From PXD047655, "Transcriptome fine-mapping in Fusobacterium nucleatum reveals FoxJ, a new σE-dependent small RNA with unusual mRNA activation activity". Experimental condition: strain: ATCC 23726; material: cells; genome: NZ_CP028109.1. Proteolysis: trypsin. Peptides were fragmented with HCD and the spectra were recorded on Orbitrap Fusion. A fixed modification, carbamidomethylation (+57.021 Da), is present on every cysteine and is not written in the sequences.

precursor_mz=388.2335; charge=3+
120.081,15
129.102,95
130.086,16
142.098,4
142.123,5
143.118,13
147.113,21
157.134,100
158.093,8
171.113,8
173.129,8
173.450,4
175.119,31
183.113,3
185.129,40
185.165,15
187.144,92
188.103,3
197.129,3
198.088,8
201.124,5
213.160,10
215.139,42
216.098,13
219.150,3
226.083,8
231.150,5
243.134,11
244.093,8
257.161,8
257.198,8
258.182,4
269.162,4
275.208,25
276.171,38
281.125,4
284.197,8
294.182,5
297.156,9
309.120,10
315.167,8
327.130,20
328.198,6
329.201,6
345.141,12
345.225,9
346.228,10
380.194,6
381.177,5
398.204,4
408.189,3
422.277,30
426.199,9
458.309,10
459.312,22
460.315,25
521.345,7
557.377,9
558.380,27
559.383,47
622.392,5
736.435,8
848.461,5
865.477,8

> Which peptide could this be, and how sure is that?
IALENTVFKK (confidence 0.99)

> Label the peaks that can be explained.
147.113 y1; 275.208 y2; 422.277 y3; 521.345 y4; 622.392 y5; 736.435 y6; 865.477 y7; 185.129 b2; 129.102 y1-H2O; 130.086 y1-NH3; 257.198 y2-H2O; 258.182 y2-NH3; 157.134 a2; 297.156 internal-NTV-H2O; 315.167 internal-NTV; 327.130 internal-ENT-H2O; 345.141 internal-ENT; 120.081 immonium F